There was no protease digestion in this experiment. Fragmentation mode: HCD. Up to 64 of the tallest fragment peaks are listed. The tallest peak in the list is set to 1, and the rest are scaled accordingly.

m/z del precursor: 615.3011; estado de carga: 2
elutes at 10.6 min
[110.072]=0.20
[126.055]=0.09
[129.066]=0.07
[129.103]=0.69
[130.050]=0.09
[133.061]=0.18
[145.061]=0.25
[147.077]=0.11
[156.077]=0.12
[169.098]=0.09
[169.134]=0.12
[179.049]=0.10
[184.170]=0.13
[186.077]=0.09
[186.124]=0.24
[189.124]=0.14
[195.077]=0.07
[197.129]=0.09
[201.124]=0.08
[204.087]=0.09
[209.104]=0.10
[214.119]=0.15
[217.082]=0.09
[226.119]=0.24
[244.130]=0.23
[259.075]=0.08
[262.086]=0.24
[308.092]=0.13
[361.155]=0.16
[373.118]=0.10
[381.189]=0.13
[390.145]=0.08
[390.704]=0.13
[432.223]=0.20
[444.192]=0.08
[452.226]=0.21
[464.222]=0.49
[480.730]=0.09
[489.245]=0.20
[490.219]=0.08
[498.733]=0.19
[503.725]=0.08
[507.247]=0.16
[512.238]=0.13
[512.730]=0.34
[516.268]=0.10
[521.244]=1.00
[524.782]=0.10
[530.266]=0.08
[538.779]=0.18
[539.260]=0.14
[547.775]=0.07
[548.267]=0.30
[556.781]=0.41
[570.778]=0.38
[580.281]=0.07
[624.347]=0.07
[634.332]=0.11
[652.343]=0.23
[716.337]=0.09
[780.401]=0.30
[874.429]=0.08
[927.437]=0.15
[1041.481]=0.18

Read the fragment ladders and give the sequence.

A precursor at m/z 615.3011 with charge 2+ means a neutral mass of 1228.588 Da.

b series, N-terminal residue first, counted from a proton (1.007):
b2 244.130: +243.123 = possibly D + K, or R + S
b3 381.189: +137.059 = H
b4 452.226: +71.037 = A
b5 539.260: +87.034 = S
b6 652.343: +113.083 = L/I
b7 780.401: +128.058 = Q
b8 927.437: +147.036 = M(+15.99)
b9 1041.481: +114.044 = N
End of the b ladder to MH+ - H2O: 170.10 = possibly A + V, or G + L/I

That gives {243.123}HASLQM[Oxidation]N{170.10}; these steps do not settle the rest. Mass does not tell L from I, so L stands for either.

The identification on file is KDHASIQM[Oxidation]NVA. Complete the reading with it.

KD accounts for the 243.123 gap (calc. 243.122).
VA accounts for the 170.10 gap (calc. 170.106).
Peptide mass: 1228.587 Da (calculated).

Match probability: 0.99
Fragment assignments: 110.07 -> immonium H, 186.12 -> internal-NV-CO, 189.12 -> y2+, 201.12 -> internal-SI, 209.10 -> internal-HA, 214.12 -> internal-NV, 226.12 -> b2-H2O+, 244.13 -> b2+, 262.09 -> internal-M[Oxidation]N, 361.16 -> internal-M[Oxidation]NV, 381.19 -> b3+, 390.15 -> internal-QM[Oxidation]N, 390.70 -> b7++, 452.23 -> b4+, 464.22 -> b8++, 512.24 -> b9-H2O++, 512.73 -> b9-NH3++, 521.24 -> b9++, 539.26 -> b5+, 570.78 -> b10++, 624.35 -> a6+, 634.33 -> b6-H2O+, 652.34 -> b6+, 780.40 -> b7+, 927.44 -> b8+, 1041.48 -> b9+